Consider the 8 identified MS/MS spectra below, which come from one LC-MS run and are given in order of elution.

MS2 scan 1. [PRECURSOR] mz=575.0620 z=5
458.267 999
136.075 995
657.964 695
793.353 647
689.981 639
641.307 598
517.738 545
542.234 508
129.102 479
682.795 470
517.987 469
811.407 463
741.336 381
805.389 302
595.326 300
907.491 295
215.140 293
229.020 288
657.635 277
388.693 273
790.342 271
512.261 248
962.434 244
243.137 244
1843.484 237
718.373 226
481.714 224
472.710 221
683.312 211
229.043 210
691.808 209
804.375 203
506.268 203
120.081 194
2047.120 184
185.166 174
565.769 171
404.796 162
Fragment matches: 458.267 is y4, 595.326 is y5 +H, 811.407 is y7 +SE, 506.268 is y9++ +SL, 793.353 is y14++, 657.635 is y17+++ +PC[+57.0215]K, 689.981 is y18+++ +P, 542.234 is b4, 641.307 is b5 +V, 804.375 is b6 +Y, 683.312 is b11-H2O++, 741.336 is b12-NH3++, 120.081 is immonium F, 136.075 is immonium Y
Top candidate: FQHEVYPPC[+57.0215]KPDC[+57.0215]DSSLSEHPVSR, 90%
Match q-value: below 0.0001
Protein: Autophagy-related protein 2 homolog B (ATG2B, Q96BY7)
Protein's organism: Homo sapiens

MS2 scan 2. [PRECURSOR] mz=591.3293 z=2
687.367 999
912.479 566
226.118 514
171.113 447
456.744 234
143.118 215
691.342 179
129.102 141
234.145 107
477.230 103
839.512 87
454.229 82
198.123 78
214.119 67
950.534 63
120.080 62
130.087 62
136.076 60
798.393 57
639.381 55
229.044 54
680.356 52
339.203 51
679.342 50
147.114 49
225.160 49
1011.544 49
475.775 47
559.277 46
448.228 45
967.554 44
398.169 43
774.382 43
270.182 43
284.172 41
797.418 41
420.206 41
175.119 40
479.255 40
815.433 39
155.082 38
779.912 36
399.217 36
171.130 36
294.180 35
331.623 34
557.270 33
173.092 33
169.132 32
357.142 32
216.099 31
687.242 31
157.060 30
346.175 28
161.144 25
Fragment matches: 147.114 is y1 +K, 234.145 is y2 +S, 420.206 is y4 +AD, 477.230 is y5 +G, 687.367 is y7 +PL, 815.433 is y8 +Q, 912.479 is y9 +P, 456.744 is y9++, 1011.544 is y10 +V, 171.113 is b2 +AV, 270.182 is b3 +V, 129.102 is y1-H2O, 130.087 is y1-NH3, 797.418 is y8-H2O, 798.393 is y8-NH3, 399.217 is y8-H2O++, 448.228 is y9-NH3++, 143.118 is a2, 198.123 is internal-PQ-CO, 226.118 is internal-PQ, 339.203 is internal-QPL, 454.229 is internal-PLGAD
Top candidate: AVVPQPLGADSK, 99%
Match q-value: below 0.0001
Protein: Microtubule-associated serine/threonine-protein kinase 1 (MAST1, Q9Y2H9)
Protein's organism: Homo sapiens

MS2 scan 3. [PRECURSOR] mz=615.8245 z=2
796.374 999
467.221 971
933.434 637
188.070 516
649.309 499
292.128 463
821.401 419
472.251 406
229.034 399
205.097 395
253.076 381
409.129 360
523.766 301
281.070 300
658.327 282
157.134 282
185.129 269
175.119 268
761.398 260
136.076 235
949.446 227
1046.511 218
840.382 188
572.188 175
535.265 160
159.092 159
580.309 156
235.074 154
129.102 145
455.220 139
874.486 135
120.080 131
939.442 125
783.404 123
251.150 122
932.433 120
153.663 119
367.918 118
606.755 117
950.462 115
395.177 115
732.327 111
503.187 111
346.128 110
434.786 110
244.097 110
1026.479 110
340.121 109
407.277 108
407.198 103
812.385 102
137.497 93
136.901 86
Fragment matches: 175.119 is y1 +R, 535.265 is y4 +SIC[+57.0215], 649.309 is y5 +N, 796.374 is y6 +F, 933.434 is y7 +H, 467.221 is y7++, 1046.511 is y8 +L, 523.766 is y8++, 580.309 is y9++ +L, 185.129 is b2 +AL, 783.404 is b7, 157.134 is a2, 120.080 is immonium F
Top candidate: ALLHFNSIC[+57.0215]R, 99%
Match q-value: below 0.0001
Protein: F-box only protein 41 (FBXO41, Q8TF61)
Protein's organism: Homo sapiens

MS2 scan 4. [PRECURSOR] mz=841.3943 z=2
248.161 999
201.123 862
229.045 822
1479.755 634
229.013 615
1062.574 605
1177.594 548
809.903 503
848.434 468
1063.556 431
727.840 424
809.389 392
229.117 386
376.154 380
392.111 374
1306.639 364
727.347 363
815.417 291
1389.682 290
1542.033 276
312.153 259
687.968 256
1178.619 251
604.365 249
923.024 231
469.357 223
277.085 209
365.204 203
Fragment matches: 248.161 is y2 +TK, 604.365 is y5 +KLD, 848.434 is y7 +ED, 1062.574 is y9 +TI, 1177.594 is y10 +D, 1306.639 is y11 +E, 727.347 is y12++ +M[+15.9949], 229.117 is b2 +DI, 376.154 is b3 +M[+15.9949], 1389.682 is y12-CH4SO, 312.153 is b3-CH4SO, 201.123 is a2, 277.085 is internal-M[+15.9949]E, 392.111 is internal-M[+15.9949]ED
Top candidate: DIM[+15.9949]EDTIEDKLDTK, 99%
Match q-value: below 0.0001
Protein: Syntaxin-binding protein 1 (STXBP1, P61764)
Protein's organism: Homo sapiens

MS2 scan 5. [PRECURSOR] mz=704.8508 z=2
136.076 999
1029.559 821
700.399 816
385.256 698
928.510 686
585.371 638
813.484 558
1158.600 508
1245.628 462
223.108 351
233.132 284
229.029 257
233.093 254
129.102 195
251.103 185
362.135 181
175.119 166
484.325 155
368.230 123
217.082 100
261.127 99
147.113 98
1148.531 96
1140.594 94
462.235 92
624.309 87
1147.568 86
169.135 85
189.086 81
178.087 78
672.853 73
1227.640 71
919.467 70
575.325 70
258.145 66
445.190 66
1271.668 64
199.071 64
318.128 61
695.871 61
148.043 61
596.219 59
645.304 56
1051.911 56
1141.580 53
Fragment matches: 175.119 is y1 +R, 385.256 is y3 +PL, 484.325 is y4 +V, 585.371 is y5 +T, 700.399 is y6 +D, 813.484 is y7 +L, 928.510 is y8 +D, 1029.559 is y9 +T, 1158.600 is y10 +E, 1245.628 is y11 +S, 251.103 is b2 +YS, 596.219 is b5 +ETD, 368.230 is y3-NH3, 1140.594 is y10-H2O, 1141.580 is y10-NH3, 233.093 is b2-H2O, 362.135 is b3-H2O, 223.108 is a2, 189.086 is internal-SE-CO, 199.071 is internal-SE-H2O, 217.082 is internal-SE, 318.128 is internal-SET, 445.190 is internal-TDLD, 136.076 is immonium Y
Top candidate: YSETDLDTVPLR, 99%
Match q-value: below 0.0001
Protein: PH and SEC7 domain-containing protein 1 (PSD, A5PKW4)
Protein's organism: Homo sapiens

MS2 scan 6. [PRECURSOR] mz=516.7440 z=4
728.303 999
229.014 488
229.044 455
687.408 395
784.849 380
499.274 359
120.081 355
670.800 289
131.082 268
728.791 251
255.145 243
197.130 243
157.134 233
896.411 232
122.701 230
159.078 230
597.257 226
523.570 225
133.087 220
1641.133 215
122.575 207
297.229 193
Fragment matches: 896.411 is y7, 597.257 is y9++ +C[+57.0215]H, 670.800 is y10++ +F, 728.303 is y11++ +D, 784.849 is y12++ +L, 523.570 is y12+++, 197.130 is a2, 131.082 is internal-SA-CO, 159.078 is internal-SA, 120.081 is immonium F
Top candidate: [-17.0265]-QIISALDFC[+57.0215]HSHSIC[+57.0215]HR, 90%
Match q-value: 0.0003
Protein: Serine/threonine-protein kinase BRSK2 (BRSK2, Q8IWQ3)
Protein's organism: Homo sapiens

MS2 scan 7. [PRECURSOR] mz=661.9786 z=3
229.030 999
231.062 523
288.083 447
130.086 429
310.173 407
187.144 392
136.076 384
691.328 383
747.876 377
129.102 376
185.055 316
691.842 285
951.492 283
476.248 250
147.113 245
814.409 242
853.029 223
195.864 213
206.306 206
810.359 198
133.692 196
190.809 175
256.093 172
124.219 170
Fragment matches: 147.113 is y1 +K, 310.173 is y2 +Y, 951.492 is y7, 476.248 is y7++, 691.328 is y11++, 747.876 is y12++ +L, 231.062 is b2 +DD, 288.083 is b3 +G, 129.102 is y1-H2O, 130.086 is y1-NH3, 136.076 is immonium Y
Top candidate: DDGTTLSDDIHELYVYK, 90%
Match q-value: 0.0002
Protein: Dedicator of cytokinesis protein 3 (DOCK3, Q8IZD9)
Protein's organism: Homo sapiens

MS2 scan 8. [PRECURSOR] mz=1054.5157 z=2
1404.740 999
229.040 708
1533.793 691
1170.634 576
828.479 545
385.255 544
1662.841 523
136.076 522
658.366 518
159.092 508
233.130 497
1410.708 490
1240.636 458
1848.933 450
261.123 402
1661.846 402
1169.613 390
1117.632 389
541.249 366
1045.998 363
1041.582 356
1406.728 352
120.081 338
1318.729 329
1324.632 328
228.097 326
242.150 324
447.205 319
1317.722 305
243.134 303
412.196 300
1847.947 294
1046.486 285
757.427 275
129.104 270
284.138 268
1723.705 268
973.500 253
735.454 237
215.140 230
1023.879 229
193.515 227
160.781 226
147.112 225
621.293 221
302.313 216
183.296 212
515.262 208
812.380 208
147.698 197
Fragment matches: 385.255 is y3 +PLR, 658.366 is y5 +C[+57.0215]L, 757.427 is y6 +V, 828.479 is y7 +A, 1041.582 is y9 +NV, 1170.634 is y10 +E, 1317.722 is y11 +F, 1404.740 is y12 +S, 1533.793 is y13 +E, 1661.846 is y14 +Q, 1847.947 is y15 +W, 261.123 is b2 +YP, 447.205 is b3 +W, 233.130 is a2, 1045.998 is prec-NH3++, 284.138 is internal-PW, 412.196 is internal-PWQ, 120.081 is immonium F, 136.076 is immonium Y, 159.092 is immonium W, 1318.729 is y11 M+1, 1662.841 is y14 M+1
Top candidate: YPWQESFENVAVC[+57.0215]LPLR, 99%
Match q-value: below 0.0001
Protein: Protein ZNF365 (ZNF365, Q70YC5)
Protein's organism: Homo sapiens

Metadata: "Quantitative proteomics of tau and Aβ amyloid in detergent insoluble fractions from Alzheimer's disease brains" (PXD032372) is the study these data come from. The sample was sourced from Homo sapiens. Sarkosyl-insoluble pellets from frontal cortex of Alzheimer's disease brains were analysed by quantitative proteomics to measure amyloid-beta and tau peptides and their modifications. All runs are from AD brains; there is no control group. The sample: material: frontal cortex; clinical group: Alzheimer's disease. Digest: trypsin. MS instrument: Orbitrap Eclipse | fragmentation: HCD.